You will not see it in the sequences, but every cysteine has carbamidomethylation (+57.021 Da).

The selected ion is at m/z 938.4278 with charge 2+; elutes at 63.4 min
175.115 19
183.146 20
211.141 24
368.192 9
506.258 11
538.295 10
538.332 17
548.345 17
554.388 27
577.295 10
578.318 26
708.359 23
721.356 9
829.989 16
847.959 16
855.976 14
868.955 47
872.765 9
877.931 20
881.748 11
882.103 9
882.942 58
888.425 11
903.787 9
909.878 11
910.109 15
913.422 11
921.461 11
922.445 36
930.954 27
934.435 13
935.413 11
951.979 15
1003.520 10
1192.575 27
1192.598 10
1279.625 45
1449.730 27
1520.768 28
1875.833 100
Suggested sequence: MYSALLDFEGTENEEK
Confidence in the match: 60%
Observed mass: 1874.841 Da
Fragment matches: 935.413: y8; 1875.833: p

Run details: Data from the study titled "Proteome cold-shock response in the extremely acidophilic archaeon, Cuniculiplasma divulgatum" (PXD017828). The sample is from Cuniculiplasma divulgatum. Recorded for this sample: strain: S5 (JCM 30642T); material: cells; medium: modified DSMZ medium 88. The proteins had been digested by trypsin.